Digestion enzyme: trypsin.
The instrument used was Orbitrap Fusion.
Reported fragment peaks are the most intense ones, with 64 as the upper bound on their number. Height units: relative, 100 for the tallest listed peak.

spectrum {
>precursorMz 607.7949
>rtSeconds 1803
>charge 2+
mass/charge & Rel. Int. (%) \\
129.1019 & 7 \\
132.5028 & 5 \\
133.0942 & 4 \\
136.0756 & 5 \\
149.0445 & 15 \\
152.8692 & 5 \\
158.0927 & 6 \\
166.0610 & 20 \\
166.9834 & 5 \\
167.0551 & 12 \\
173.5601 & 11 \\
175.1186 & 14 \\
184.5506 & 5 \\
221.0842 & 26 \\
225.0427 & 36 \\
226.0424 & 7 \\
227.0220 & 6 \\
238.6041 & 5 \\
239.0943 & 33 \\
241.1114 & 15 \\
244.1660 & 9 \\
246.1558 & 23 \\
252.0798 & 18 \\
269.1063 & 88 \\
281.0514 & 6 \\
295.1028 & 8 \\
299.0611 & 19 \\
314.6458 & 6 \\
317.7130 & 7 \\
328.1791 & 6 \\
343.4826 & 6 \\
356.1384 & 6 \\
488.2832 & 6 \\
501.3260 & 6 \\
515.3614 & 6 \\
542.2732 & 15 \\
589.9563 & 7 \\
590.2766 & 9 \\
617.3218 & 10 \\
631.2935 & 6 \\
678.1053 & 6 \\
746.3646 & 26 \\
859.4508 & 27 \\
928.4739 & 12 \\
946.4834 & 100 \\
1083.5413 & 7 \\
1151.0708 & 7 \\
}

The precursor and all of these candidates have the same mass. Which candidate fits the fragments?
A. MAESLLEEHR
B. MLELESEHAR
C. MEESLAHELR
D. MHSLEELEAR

Result: D, MHSLEELEAR.

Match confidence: almost certain
Matched peaks: 946.4834 [y8]; 269.1063 [b2]; 859.4508 [y7]; 746.3646 [y6]; 246.1558 [y2]; 542.2732 [y9 2+]; 241.1114 [a2]; 175.1186 [y1]; 928.4739 [y8-H2O]; 617.3218 [y5]; 1083.5413 [y9]; 488.2832 [y4]; 356.1384 [b3]; 158.0927 [y1-NH3]